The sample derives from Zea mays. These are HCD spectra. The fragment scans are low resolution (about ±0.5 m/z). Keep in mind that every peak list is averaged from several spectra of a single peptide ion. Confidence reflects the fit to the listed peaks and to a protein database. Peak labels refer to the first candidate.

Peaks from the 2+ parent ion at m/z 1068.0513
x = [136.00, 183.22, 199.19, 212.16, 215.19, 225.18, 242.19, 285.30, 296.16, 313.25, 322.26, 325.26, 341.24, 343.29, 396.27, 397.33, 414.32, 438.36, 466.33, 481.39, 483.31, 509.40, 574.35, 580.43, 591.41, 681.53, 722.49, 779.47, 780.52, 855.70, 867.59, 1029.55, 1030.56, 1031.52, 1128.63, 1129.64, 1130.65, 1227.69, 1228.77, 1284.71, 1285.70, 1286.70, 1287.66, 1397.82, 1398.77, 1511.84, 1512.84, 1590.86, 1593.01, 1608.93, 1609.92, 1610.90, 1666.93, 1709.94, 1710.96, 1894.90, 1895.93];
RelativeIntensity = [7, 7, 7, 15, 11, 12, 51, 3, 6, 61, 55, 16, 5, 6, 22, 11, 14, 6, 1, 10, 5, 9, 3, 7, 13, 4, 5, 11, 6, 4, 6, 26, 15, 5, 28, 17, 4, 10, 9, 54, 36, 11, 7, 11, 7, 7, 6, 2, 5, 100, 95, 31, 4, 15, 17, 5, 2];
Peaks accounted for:
225.18,b2-NH3
242.19,b2
285.30,a3
296.16,b3-NH3
313.25,b3
322.26,y2
509.40,b5-H2O
574.35,y5-NH3
591.41,y5
722.49,y6
779.47,y7
780.52,y7+i
855.70,y16²⁺
1029.55,y9
1030.56,y9+i
1128.63,y10
1129.64,y10+i
1227.69,y11
1228.77,y11+i
1284.71,y12
1285.70,y12+i
1397.82,y13
1398.77,y13+i
1511.84,y14
1512.84,y14+i
1590.86,y15-H2O
1608.93,y15
1609.92,y15+i
1709.94,y16
1710.96,y16+i
Potential peptides:
1. IQALTPNIGVVYSGMGPDFR (0.99)
Mods: none
Intensity explained: 75%
Residues whose order the peaks leave open: I1-Q2, Y12-S13, G16-D18, F19-R20